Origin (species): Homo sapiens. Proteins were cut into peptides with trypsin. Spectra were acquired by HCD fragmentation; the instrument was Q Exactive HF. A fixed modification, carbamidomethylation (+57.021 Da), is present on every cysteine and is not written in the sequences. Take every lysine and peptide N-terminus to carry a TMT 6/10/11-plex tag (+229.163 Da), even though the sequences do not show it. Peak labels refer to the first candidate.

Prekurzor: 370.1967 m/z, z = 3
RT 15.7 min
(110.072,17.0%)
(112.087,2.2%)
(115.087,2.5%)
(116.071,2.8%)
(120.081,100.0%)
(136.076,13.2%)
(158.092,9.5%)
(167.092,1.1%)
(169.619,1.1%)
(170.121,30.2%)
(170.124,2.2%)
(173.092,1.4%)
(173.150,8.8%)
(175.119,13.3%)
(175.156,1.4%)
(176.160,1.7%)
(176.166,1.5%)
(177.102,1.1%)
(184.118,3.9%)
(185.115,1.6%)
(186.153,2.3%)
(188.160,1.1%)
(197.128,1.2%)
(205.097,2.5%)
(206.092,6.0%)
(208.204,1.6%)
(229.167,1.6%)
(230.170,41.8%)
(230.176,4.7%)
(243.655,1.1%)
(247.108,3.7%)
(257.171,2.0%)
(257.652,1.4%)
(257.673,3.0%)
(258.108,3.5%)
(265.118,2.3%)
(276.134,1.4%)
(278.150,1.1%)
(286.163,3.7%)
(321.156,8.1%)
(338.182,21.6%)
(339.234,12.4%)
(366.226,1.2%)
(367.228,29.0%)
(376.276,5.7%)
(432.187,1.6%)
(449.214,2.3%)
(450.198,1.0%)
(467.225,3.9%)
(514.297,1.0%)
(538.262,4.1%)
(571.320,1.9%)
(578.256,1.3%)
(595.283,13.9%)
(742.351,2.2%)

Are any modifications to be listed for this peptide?
No, there is none to report.

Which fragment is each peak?
175.12  y1 +R
338.18  y2 +Y
467.23  y3 +E
538.26  y4 +A
595.28  y5 +G
742.35  y6 +F
367.23  b1 +H
184.12  b1(2+)
514.30  b2 +F
257.65  b2(2+)
571.32  b3 +G
286.16  b3(2+)
158.09  y1-17
321.16  y2-17
449.21  y3-18
450.20  y3-17
578.26  y5-17
339.23  a1
177.10  internal-FG-28
205.10  internal-FG
258.11  internal-GAE
276.13  internal-FGA
110.07  H immonium
112.09  R-17 immonium
120.08  F immonium
136.08  Y immonium
230.17  cleaved tag

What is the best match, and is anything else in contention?
#1 HFGAEYR (high, 99%)

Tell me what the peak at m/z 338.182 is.
That peak, m/z 338.182, is y2: the last 2 residues (YR), charge 1+.

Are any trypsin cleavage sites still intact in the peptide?
Missed sites: 0.